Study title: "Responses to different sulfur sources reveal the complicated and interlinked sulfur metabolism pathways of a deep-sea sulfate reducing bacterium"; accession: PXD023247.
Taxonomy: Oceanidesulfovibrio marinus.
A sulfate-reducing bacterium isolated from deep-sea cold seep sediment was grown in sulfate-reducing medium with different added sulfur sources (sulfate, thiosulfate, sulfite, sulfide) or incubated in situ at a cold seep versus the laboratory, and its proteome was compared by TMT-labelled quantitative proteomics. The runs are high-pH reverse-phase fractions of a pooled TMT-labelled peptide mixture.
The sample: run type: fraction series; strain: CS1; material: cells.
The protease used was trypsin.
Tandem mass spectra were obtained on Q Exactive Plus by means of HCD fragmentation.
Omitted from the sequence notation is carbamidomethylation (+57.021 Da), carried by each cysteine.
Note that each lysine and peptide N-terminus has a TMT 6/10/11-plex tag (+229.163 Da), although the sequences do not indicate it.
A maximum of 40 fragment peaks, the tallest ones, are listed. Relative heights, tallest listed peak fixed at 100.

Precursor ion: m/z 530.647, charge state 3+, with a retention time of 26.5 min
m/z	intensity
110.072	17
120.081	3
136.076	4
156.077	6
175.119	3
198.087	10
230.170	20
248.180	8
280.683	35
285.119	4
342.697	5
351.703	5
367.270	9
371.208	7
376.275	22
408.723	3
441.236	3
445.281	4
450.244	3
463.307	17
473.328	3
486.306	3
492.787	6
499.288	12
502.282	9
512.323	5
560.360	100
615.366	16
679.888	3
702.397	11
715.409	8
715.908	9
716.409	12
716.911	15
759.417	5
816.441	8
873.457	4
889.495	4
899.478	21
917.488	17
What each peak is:
376.275 y(1)+ +K
463.307 y(2)+ +S
560.360 y(3)+ +P
280.683 y(3)++
502.282 b(3)+ +GTN
615.366 b(4)+ +L
702.397 b(5)+ +S
759.417 b(6)+ +G
816.441 b(7)+ +G
917.488 b(8)+ +T
899.478 b(8)-H2O+
889.495 a(8)+
230.170 cleaved tag
Matches:
#1 GTNLSGGTIPSK (very strong)
Modified residues: only the fixed ones | Formula: C63[13C]8H122N16[15N]2O22 | Calculated monoisotopic mass: 1588.9190 Da | Matched intensity: 62% | Backbone bonds with an ion: 9 of 11 | Protein match: FAD-binding protein (DQK91_10490, A0A6P1ZFW2) | Organism: Oceanidesulfovibrio marinus | Peptide ends: one end was not made by the enzyme